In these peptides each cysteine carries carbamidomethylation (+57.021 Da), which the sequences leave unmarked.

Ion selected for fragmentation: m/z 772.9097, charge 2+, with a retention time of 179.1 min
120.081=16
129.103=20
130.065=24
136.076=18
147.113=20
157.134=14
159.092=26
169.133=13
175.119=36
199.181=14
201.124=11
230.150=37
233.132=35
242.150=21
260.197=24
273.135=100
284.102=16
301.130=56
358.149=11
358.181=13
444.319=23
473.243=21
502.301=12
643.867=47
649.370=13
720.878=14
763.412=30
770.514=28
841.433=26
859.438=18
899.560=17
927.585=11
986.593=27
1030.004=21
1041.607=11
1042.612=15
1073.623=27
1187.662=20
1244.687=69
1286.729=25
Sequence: NWGNSSEGGLVAILK
Confidence: 99%
Other contenders: -
PTMs: none; Elemental formula: C68H109N19O22; Calculated monoisotopic mass: 1543.7995 Da; Precursor error: +3.5 ppm; Intensity explained: 48%; Bonds covered: 9 of 14; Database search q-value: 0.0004; Observed mass: 1543.805 Da
Fragment matches: 147.113 = y1, 260.197 = y2, 444.319 = y4, 770.514 = y8, 899.560 = y9, 986.593 = y10, 1073.623 = y11, 1187.662 = y12, 1244.687 = y13, 301.130 = b2, 358.149 = b3, 129.103 = y1-H2O, 284.102 = b2-NH3, 273.135 = a2, 159.092 = imm. W

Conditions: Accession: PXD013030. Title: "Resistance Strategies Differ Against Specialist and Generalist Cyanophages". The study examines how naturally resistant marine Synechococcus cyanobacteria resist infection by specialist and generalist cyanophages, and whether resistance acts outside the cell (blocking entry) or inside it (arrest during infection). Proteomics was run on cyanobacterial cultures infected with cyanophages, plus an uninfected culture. Conditions of this sample: organism: Synechococcus; treatment: cyanophage infection. Digestion of the proteins employed trypsin. The peptide ions were fragmented by HCD; the mass spectrometer was Q Exactive.